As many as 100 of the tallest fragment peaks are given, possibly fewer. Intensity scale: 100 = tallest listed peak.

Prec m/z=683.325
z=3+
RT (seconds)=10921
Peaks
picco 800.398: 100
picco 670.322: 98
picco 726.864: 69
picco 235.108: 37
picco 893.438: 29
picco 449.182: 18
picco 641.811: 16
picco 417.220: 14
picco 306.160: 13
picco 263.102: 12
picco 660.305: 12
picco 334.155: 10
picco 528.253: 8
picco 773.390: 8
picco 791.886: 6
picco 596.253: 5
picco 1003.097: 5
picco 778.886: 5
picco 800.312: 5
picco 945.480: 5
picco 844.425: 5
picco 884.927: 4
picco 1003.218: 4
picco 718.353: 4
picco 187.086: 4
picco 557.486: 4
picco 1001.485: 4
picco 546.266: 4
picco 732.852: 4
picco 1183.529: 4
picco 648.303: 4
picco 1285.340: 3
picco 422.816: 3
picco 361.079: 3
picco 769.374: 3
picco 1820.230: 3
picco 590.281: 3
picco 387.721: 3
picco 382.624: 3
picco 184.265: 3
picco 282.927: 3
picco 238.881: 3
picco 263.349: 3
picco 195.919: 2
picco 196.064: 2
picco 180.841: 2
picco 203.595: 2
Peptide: none found

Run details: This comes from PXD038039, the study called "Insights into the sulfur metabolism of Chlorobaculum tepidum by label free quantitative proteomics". Sample organism: Chlorobaculum tepidum TLS. Conditions of this sample: material: whole cell lysate; time: 40 hours post incubation. Proteolytic enzyme: trypsin. The fragmentation method was HCD.